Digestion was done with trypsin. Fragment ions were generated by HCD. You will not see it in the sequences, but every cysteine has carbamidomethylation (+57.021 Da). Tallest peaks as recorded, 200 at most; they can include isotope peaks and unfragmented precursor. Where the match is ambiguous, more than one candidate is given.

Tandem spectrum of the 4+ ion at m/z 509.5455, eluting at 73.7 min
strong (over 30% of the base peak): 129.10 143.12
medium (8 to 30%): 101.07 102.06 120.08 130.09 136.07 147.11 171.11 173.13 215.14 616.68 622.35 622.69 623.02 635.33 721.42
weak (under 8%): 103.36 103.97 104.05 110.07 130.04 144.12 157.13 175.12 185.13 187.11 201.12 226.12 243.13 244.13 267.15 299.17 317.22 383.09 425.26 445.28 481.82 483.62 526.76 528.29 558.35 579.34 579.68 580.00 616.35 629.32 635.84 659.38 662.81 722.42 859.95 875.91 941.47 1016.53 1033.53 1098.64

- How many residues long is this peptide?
  It contains 17 residues.

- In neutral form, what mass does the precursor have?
  Result 2034.153 Da; calc: (m/z − 1.00728) × 4.

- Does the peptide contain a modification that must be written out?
  Negative.

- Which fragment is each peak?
  143.12  a2
129.10  y1-H2O
171.11  b2
147.11  y1
120.08  immonium F
721.42  y6
136.07  immonium Y
215.14  int. LE-CO
622.35  y15+++
622.69  y15+++ iso1
102.06  immonium E
623.02  y15+++ iso2
130.09  y1-NH3
101.07  immonium Q
579.34  y14+++
558.35  y5
445.28  y4
425.26  y7++
722.42  y6 iso1
317.22  y3
243.13  int. LE
579.68  y14+++ iso1
299.17  int. IQG
244.13  int. DK
144.12  a2 iso1

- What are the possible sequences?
  GLELFRLELDKYIQGLK
Confidence: 0.99

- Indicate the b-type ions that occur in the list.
  b2.

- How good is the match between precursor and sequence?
  We calculate m/z 509.5451, so the error is +0.8 ppm.

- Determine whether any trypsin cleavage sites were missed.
  The enzyme failed to cut after R6 and K11, giving a count of 2.

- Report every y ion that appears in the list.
  y1, y3, y4, y5, y6, y7, y14 and y15.